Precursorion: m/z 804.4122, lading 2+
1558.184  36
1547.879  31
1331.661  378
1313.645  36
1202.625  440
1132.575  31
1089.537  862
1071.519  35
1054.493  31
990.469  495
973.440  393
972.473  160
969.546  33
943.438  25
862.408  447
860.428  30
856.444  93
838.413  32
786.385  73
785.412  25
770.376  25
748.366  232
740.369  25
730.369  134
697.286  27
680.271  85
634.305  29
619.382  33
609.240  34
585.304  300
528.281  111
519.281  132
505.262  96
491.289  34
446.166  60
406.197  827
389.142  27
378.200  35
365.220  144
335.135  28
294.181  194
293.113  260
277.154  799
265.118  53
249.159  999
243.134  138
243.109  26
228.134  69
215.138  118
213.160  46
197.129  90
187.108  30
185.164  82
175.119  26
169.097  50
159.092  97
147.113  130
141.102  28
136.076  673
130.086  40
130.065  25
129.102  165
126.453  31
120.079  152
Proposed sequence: LYEIVQNYGYAFK
Probability correct: 99%
Other candidates: n/a
Modified residues: none; Chemical formula: C78H110N16O21; Precursor mass error: +4.2 ppm; Matched intensity: 86%; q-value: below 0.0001; Taxon: Sordaria macrospora; Residues the ladder does not order: L1-Y2
Labelled peaks: immonium F at 120.079, y1-H2O+ at 129.102, y1-NH3+ at 130.086, immonium Y at 136.076, y1+ at 147.113, internal-IV-CO at 185.164, internal-IV at 213.160, internal-EI-CO at 215.138, internal-VQ at 228.134, internal-QN at 243.109, internal-EI at 243.134, a2+ at 249.159, internal-YE-CO at 265.118, b2+ at 277.154, internal-YE at 293.113, y2+ at 294.181, internal-NYG at 335.135, y3+ at 365.220, a3+ at 378.200, b3+ at 406.197, a4+ at 491.289, internal-YEIV at 505.262, b4+ at 519.281, y4+ at 528.281, y5+ at 585.304, y6+ at 748.366, y7+ at 862.408, y8-NH3+ at 973.440, y8+ at 990.469, y9+ at 1089.537, y10+ at 1202.625, y11-H2O+ at 1313.645, y11+ at 1331.661

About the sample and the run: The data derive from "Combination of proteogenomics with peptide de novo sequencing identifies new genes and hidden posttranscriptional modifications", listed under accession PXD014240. The sample derives from Sordaria macrospora. Experimental condition: strain: R19027 (wild type); genotype: wild type; genome: PRJNA391581; material: mycelium; time: 7 days; medium: BMM liquid medium; method: trypsin digestion, pH 8. Protease used: trypsin.